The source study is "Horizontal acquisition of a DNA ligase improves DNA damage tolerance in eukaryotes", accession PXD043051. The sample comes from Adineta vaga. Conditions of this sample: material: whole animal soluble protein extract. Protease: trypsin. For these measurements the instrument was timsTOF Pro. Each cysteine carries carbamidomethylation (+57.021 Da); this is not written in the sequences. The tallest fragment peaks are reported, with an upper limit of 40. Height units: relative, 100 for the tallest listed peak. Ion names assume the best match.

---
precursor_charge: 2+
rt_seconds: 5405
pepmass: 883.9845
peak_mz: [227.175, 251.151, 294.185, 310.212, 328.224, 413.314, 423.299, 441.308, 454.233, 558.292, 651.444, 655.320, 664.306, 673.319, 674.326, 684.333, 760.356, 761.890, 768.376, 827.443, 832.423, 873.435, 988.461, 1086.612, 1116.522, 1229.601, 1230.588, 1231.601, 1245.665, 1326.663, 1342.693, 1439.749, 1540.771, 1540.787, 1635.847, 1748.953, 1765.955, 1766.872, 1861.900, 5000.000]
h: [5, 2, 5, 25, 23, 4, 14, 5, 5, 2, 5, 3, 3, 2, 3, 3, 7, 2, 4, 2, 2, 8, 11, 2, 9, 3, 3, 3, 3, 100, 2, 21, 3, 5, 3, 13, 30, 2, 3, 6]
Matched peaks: 227.18 [b(2)]; 294.19 [y(2)]; 310.21 [b(3)-H2O]; 328.22 [b(3)]; 413.31 [a(4)]; 423.30 [b(4)-H2O]; 441.31 [b(4)]; 454.23 [PLQD internal]; 558.29 [y(4)]; 651.44 [b(6)]; 655.32 [y(5)-H2O]; 673.32 [y(5)]; 760.36 [y(6)]; 761.89 [y(13)-H2O++]; 827.44 [y(14)++]; 873.44 [y(7)]; 988.46 [y(8)]; 1116.52 [y(9)]; 1229.60 [y(10)]; 1326.66 [y(11)]; 1439.75 [y(12)]; 1540.79 [y(13)]; 1635.85 [y(14)-H2O]
Putative IDs: {"LLTLPLQDISDTYFK": "99%"}
Elemental formula: C83H131N17O25
Monoisotopic mass: 1765.9502 Da
Error: +2.4 ppm
Matched intensity: 76%
Bonds covered: 12 of 14
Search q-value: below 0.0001
Stretches of unproven order: T12-Y13, F14-K15